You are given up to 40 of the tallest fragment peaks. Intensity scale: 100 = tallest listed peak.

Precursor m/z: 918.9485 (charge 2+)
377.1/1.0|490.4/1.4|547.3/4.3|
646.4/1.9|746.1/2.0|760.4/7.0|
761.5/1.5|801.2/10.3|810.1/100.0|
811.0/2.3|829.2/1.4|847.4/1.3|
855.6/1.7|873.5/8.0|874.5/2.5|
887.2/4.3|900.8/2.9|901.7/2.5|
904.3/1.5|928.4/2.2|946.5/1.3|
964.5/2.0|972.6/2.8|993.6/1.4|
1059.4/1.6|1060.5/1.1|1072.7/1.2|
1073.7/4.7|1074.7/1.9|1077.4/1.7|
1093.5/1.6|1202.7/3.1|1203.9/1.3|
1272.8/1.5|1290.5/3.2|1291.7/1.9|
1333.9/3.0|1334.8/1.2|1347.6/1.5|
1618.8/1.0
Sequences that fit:
- SMPGMMETVLNVGLTEK: very high
PTMs: none; Calculated monoisotopic mass: 1835.8831 Da; Mass error: -0.4 ppm; Matched intensity: 80%; Backbone bonds with an ion: 10 of 16; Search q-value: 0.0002; Precursor neutral mass: 1835.882 Da; Stretches of unproven order: S1-M2, P3-M5, L14-K17
Ion assignments: y5 = 547.3, y6 = 646.4, y7 = 760.4, y7 M+1 = 761.5, y15-H2O(2+) = 801.2, y15(2+) = 810.1, y8 = 873.5, y8 M+1 = 874.5, y9 = 972.6, y10 = 1073.7, y10 M+1 = 1074.7, y11 = 1202.7, y11 M+1 = 1203.9, b12 = 1290.5, b12 M+1 = 1291.7, y12 = 1333.9, y12 M+1 = 1334.8, b13 = 1347.6

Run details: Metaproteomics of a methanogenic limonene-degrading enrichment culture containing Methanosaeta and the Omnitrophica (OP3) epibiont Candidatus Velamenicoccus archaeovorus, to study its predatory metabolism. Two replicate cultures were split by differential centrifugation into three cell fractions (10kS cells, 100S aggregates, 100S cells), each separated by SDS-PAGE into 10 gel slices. Recorded for this sample: run type: fraction series; organism: Methanosaeta and Candidatus Velamenicoccus archaeovorus (enrichment culture); material: cells; medium: methanogenic medium with limonene as carbon source; extract: 10 000 S pellet (10kS cells); fraction: gel slice 01. The proteins had been digested by trypsin. Setup: LTQ Orbitrap Velos, CID. Fragments were measured at unit resolution, so match them within 0.5 m/z.